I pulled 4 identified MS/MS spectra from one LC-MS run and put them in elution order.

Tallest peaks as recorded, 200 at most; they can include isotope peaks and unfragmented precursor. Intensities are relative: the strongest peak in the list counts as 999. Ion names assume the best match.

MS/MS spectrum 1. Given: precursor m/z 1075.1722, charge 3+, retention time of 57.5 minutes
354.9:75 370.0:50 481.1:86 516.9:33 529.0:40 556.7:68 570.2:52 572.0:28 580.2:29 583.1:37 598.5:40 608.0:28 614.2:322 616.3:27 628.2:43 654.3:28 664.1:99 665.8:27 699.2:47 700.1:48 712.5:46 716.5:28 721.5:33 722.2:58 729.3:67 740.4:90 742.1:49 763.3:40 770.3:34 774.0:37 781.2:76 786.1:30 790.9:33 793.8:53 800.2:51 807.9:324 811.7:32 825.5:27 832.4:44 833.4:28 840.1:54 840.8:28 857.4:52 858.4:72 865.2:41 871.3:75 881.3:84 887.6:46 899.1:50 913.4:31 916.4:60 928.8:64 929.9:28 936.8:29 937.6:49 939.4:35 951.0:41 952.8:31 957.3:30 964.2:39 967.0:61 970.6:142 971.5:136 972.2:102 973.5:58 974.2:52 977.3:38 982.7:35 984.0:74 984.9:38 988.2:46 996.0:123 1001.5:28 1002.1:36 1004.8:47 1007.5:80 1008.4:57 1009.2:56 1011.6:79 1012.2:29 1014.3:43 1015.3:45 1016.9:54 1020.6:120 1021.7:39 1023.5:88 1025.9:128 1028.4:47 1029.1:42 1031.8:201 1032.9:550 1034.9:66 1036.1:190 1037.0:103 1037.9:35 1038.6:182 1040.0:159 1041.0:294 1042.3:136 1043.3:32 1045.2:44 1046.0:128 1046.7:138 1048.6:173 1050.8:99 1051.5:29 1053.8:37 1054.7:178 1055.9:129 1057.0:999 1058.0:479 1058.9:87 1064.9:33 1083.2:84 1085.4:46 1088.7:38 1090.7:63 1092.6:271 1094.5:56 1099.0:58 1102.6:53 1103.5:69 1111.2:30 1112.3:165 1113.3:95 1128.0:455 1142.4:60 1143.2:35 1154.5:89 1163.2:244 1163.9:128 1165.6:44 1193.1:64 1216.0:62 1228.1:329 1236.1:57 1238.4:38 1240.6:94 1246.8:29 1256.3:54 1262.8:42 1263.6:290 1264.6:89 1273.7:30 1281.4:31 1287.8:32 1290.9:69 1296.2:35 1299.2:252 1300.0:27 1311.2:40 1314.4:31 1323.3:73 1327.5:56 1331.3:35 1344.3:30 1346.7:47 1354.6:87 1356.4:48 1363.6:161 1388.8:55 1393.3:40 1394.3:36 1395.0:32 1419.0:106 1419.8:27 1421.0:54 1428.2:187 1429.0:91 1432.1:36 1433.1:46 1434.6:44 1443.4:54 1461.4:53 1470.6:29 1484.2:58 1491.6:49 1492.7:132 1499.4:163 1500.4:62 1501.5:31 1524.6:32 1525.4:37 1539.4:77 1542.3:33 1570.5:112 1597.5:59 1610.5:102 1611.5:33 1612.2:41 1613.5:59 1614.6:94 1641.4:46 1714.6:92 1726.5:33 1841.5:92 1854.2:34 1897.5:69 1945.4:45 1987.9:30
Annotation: y5 614.2, y6 729.3, y7 858.4, y9 1085.4, y11 1327.5, y11 2+ 664.1, y14 1614.6, y14 2+ 807.9, y17 2+ 972.2, y19 2+ 1057.0, y21 2+ 1128.0, y22 2+ 1163.2, y26 2+ 1363.6, y27 2+ 1428.2, b5 628.2, b6 699.2, b7 770.3, b11 1112.3, b4-H2O 481.1, b8-H2O 881.3, y24 2+ or b13-NH3 1263.6, b11 isotope 1113.3
Best candidate: (ac)-AQKEEAAEAAAPASQNGDDLENLEDPEKLK
Chance of being right: 90%

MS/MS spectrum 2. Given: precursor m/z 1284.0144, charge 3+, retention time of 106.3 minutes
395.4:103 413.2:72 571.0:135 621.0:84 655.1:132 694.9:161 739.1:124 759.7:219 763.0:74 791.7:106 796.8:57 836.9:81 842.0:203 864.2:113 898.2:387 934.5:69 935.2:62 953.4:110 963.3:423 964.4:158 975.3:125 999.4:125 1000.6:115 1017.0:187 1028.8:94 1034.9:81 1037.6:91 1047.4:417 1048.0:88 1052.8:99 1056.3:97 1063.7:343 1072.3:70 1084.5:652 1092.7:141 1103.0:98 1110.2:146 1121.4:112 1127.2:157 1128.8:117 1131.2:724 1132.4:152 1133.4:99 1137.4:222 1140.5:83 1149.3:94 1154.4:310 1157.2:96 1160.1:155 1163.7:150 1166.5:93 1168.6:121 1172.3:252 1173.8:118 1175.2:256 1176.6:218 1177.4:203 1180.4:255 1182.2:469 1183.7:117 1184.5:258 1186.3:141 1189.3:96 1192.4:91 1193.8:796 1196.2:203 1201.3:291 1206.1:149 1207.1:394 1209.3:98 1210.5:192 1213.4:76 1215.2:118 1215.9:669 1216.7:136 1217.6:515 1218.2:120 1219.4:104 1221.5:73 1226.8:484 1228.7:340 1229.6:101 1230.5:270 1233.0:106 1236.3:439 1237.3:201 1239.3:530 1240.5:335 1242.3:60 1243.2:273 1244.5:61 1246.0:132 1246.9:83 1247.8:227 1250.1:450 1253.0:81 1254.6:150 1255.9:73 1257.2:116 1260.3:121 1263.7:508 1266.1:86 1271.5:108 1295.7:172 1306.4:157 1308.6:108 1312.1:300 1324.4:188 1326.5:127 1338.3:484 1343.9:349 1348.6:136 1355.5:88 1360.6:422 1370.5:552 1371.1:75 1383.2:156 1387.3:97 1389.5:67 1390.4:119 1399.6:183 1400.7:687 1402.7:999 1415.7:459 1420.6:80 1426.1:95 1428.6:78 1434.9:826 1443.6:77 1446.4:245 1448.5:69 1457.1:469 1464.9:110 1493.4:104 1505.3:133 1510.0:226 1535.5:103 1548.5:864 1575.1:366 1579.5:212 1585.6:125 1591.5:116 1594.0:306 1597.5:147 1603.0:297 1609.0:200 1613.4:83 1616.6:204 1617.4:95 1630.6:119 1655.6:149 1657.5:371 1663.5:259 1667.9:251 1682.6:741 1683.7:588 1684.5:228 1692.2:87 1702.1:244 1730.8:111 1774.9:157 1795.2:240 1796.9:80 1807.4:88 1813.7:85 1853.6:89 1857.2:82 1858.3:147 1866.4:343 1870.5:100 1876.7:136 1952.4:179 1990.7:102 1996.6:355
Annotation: y6 763.0, y7 864.2, y8 963.3, y10 1131.2, y11 1244.5, y13 1415.7, y15 1585.6, y16 1682.6, y16 2+ 842.0, y17 2+ 898.2, y26 2+ 1402.7, b8 934.5, b9 1047.4, b12 1420.6, b14 1616.6, b19 2+ 1084.5, b22 2+ 1218.2, b25 2+ 1360.6, b30 2+ 1594.0, y23 2+ or y33 3+ 1215.9, y8 isotope 964.4, y10 isotope 1132.4, b14 isotope 1617.4, y16 isotope 1683.7
Best candidate: FGIRDDMVLPFEPVPVLEIPGIGNLPAVTVC(cam)DELK
Chance of being right: 90%

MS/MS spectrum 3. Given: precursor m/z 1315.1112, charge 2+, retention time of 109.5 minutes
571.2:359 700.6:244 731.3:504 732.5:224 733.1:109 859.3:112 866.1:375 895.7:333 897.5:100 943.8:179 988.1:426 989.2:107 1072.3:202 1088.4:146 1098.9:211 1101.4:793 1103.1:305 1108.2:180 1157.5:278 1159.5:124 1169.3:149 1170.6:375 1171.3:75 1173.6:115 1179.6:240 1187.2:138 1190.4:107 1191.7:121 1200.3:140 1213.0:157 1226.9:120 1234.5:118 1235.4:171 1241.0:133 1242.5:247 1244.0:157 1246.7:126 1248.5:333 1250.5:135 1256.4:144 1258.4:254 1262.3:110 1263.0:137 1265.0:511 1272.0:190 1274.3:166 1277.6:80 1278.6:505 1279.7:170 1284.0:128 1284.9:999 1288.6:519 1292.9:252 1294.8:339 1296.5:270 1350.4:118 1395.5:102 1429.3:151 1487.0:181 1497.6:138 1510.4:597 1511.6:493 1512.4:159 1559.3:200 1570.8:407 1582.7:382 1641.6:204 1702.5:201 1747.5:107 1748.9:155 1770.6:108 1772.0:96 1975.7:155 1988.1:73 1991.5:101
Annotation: y5 571.2, y6 731.3, y7 859.3, y8 988.1, y9 1101.4, y10 1200.3, b8 866.1, b13 1429.3, b15 1641.6, b16 1770.6, b10-H2O 1108.2, b14-H2O 1510.4, y6 isotope 732.5, y8 isotope 989.2, b14-H2O isotope 1511.6
Best candidate: (pyro)-QWPGDAVEMEMATVLEQC(cam)PSIVR
Chance of being right: 90%

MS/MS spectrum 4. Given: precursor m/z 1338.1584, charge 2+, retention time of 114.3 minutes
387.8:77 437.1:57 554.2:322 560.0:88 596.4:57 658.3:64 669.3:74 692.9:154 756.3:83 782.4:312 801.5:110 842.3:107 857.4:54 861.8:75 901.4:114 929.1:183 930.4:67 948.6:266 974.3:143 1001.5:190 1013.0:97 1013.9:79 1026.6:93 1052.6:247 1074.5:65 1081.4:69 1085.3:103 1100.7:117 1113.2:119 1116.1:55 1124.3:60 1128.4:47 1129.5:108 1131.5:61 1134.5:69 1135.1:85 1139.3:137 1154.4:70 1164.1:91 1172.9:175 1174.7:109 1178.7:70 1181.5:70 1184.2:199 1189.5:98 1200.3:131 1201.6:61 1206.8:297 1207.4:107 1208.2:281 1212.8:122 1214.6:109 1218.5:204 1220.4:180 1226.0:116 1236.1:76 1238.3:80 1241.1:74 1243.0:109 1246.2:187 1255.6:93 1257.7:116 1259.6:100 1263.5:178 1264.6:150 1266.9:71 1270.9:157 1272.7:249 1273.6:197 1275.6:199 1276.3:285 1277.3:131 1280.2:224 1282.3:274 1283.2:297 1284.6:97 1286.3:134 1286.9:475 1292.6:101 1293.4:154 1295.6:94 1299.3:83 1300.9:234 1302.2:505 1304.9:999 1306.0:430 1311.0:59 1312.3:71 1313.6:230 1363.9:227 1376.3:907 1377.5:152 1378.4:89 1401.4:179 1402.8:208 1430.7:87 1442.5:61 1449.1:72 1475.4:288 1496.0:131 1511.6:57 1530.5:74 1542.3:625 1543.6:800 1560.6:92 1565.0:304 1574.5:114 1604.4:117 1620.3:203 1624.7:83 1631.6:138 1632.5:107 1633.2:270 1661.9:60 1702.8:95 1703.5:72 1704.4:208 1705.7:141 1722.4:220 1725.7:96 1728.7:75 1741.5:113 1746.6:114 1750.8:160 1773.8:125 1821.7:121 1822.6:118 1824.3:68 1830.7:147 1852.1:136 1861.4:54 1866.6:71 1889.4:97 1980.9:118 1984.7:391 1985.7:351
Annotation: y4 554.2, y6 782.4, y7 929.1, y9 1128.4, y10 1275.6, y11 1376.3, y12 1475.4, y13 1574.5, y14 1631.6, y15 1702.8, y16 1773.8, y18 1984.7, b12 1200.3, b13 1299.3, b17 1746.6, b13-NH3 1282.3, b15-NH3 1530.5, b17-H2O 1728.7, y14 isotope 1632.5, y18 isotope 1985.7
Best candidate: IMTMVDPNAAGVVTFQAFIDFMTR
Chance of being right: 90%

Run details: The proteins had been digested by trypsin. Frag. method: CID. Fragment masses are of low resolution, good to about 0.5 m/z.